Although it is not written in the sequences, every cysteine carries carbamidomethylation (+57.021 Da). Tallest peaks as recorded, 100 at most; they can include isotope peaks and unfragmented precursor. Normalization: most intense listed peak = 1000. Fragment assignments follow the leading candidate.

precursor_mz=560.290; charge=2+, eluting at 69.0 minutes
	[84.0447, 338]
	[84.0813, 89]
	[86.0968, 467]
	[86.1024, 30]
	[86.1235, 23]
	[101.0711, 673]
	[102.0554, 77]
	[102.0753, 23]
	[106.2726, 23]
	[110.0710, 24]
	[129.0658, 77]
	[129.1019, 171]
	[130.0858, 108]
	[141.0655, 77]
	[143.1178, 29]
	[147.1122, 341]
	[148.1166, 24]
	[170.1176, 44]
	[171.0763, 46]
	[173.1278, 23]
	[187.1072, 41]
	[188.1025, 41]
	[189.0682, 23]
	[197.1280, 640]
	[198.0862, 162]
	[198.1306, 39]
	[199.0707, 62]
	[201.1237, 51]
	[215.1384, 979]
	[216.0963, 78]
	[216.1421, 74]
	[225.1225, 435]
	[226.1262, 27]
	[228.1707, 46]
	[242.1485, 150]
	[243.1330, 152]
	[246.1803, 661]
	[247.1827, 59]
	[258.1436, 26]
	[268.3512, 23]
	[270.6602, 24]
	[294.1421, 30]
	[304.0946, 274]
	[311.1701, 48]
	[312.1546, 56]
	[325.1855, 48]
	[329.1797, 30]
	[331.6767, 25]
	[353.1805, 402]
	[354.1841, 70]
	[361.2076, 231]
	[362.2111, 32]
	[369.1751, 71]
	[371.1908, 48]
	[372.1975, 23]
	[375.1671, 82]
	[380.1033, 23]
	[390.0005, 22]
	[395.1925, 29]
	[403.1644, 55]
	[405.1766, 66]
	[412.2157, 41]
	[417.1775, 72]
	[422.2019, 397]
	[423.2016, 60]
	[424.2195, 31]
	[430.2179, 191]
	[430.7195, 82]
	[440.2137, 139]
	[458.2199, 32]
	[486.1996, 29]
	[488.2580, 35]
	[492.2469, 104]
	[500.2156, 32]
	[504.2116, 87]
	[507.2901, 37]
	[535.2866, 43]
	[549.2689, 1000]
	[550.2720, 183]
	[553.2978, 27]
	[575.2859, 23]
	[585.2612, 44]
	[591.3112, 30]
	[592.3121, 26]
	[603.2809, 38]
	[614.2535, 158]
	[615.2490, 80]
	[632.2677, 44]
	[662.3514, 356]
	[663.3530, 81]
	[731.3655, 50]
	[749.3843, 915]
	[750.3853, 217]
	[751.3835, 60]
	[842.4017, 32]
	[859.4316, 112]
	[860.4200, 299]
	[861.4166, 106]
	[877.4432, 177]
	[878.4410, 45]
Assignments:
147.1122 y1 +K
246.1803 y2 +V
361.2076 y3 +D
492.2469 y4 +M
549.2689 y5 +G
662.3514 y6 +L
331.6767 y6^2
749.3843 y7 +S
877.4432 y8 +Q
243.1330 b2 +EL
371.1908 b3 +Q
458.2199 b4 +S
129.1019 y1-H2O
130.0858 y1-NH3
228.1707 y2-H2O
731.3655 y7-H2O
859.4316 y8-H2O
860.4200 y8-NH3
430.2179 y8-H2O^2
225.1225 b2-H2O
353.1805 b3-H2O
440.2137 b4-H2O
553.2978 b5-H2O
102.0554 a1
215.1384 a2
173.1278 internal SL-CO
188.1025 internal QS-CO
189.0682 internal GM
198.0862 internal QS-H2O
201.1237 internal SL
216.0963 internal QS
242.1485 internal LQ
258.1436 internal SLG
304.0946 internal GMD
311.1701 internal LQS-H2O
329.1797 internal LQS
403.1644 internal GMDV
417.1775 internal LGMD
84.0447 imm. E-H2O
84.0813 imm. K-NH3
86.0968 imm. L/I
101.0711 imm. Q
102.0753 imm. Q iso1
148.1166 y1 iso1
216.1421 a2 iso1
226.1262 b2-H2O iso1
247.1827 y2 iso1
354.1841 b3-H2O iso1
362.2111 y3 iso1
372.1975 b3 iso1
430.7195 y8-H2O^2 iso1
550.2720 y5 iso1
663.3530 y6 iso1
750.3853 y7 iso1
751.3835 y7 iso2
861.4166 y8-NH3 iso1
878.4410 y8 iso1
Candidate: ELQSLGMDVK
Confidence: confident
Modified residues: none
Formula: C47H82N12O17S
Calculated mass: 1118.5642 Da
Intensity explained: 79%
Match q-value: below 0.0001
Source protein: DNA-directed RNA polymerase subunit beta (rpoB, A0ABM5M3Q1)
Neutral mass: 1118.565 Da
Residues whose order the peaks leave open: E1-L2

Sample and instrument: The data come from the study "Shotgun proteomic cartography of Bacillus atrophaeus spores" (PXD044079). This one is from Bacillus atrophaeus ATCC 9372. Sample conditions: strain: ATCC 9372; material: spores; extract: SDS-PAGE single band, trypsin digest. The sample was digested using trypsin. Run on Q Exactive HF.